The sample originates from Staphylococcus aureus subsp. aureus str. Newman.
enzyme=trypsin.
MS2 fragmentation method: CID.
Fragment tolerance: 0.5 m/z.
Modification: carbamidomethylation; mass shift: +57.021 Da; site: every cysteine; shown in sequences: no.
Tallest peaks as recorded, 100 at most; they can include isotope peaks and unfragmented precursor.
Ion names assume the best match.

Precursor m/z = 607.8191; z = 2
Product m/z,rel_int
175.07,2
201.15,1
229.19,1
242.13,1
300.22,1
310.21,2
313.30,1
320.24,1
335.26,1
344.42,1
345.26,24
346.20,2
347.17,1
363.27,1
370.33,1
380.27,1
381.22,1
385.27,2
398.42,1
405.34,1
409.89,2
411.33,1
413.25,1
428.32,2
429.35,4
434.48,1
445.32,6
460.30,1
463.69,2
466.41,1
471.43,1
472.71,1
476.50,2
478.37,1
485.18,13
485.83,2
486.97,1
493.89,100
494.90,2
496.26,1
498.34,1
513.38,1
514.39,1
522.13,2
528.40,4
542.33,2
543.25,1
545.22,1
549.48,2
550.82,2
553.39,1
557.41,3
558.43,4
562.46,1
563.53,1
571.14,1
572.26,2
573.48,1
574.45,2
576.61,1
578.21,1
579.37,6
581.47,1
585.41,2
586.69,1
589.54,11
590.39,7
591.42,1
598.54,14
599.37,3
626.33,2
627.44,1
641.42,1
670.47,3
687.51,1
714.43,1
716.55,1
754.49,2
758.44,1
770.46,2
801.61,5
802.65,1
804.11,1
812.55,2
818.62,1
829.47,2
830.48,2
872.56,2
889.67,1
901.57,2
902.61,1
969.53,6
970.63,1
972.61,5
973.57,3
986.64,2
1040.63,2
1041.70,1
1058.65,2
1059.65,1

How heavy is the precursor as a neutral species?
1213.624 Da. Working: subtract the proton mass 1.00728 from the m/z, then multiply by 2.

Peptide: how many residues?
10 residues.

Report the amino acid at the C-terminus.
R, arginine.

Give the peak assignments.
445.32 [y(3) +NRR], 986.64 [y(8)], 493.89 [y(8)(2+)], 558.43 [y(9)(2+) +E], 528.40 [b(5)], 1040.63 [b(9)], 428.32 [y(3)-17], 557.41 [y(4)-17], 670.47 [y(5)-17], 801.61 [y(6)-17], 969.53 [y(8)-17], 485.18 [y(8)-18(2+)], 598.54 [prec-18(2+)], 802.65 [y(6)-17 iso1], 970.63 [y(8)-17 iso1], 1041.70 [b(9) iso1]

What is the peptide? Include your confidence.
1. VEPAMIENRR | 0.99

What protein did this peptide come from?
Elongation factor P (efp, A6QH73), residues 60 to 69.

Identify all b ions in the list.
b5 and b9.

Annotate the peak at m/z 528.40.
m/z 528.40 is b(5): the first 5 residues (VEPAM), charge 1+.

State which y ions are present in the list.
y3, y8 and y9.